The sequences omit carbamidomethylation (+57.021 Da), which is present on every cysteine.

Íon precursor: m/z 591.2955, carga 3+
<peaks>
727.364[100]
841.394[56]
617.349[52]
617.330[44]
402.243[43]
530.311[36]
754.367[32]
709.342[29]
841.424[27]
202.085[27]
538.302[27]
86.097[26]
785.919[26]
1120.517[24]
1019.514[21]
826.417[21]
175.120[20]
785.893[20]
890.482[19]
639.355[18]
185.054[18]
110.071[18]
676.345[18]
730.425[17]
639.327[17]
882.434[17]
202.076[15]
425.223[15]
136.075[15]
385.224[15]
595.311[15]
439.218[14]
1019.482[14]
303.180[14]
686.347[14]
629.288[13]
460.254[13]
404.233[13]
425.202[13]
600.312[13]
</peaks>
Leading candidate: SNSLIHTECLSQVQR [high]
Modifications: only the fixed ones; Calculated monoisotopic mass: 1770.8683 Da; Error: -2.0 ppm; Intensity explained: 35%; Taxon: Homo sapiens; Neutral mass: 1770.865 Da; Order not fixed by the main ion series: S1-N2, S3-T7
Fragment annotation:
immonium L/I: 86.097
immonium H: 110.071
y1+: 175.120
b2-NH3+: 185.054
b2+: 202.085
y2+: 303.180
y3-NH3+: 385.224
y3+: 402.243
y4+: 530.311
y5-NH3+: 600.312
y5+: 617.330
y6+: 730.425
y13++: 785.893
b8+: 882.434
y8+: 1019.482

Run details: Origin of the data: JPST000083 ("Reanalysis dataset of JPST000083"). The sample was taken from Homo sapiens. Deep proteome profiling of a human induced pluripotent stem cell line by single-shot LC-MS/MS on a two-meter monolithic silica C18 capillary column without prefractionation. there are no experimental groups. The sample: strain: 414C2 induced pluripotent stem cell line; material: cells. The enzyme used for digestion was trypsin. Data acquired on TripleTOF 5600.